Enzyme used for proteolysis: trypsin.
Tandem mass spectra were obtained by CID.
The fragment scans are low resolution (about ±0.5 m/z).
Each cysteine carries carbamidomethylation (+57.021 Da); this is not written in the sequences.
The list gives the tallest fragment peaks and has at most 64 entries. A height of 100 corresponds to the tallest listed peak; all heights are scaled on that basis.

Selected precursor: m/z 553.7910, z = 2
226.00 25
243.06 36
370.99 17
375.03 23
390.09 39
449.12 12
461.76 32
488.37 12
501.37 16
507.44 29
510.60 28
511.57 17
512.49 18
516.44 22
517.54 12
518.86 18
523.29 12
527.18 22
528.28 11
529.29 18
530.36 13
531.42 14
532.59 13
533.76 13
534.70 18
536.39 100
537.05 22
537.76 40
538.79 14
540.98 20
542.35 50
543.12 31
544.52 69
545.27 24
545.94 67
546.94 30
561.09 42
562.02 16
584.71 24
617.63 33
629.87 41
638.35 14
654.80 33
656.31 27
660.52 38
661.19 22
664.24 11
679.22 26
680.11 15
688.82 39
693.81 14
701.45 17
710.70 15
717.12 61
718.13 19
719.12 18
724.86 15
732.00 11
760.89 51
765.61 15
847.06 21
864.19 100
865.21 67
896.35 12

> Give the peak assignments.
375.03 → y3
561.09 → y4
717.12 → y6
864.19 → y7
243.06 → b2
390.09 → b3
545.94 → b5
732.00 → b6
226.00 → b2-NH3
544.52 → parent-H2O++
546.94 → b5 isotope
562.02 → y4 isotope
718.13 → y6 isotope
865.21 → y7 isotope

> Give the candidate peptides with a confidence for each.
NQFGVWSIR
How sure: 99%

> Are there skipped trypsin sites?
Missed cleavages: none.

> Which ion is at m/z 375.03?
m/z 375.03 = y3; the last 3 residues (SIR), charge 1+.

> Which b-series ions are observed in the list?
b2, b3, b5 and b6.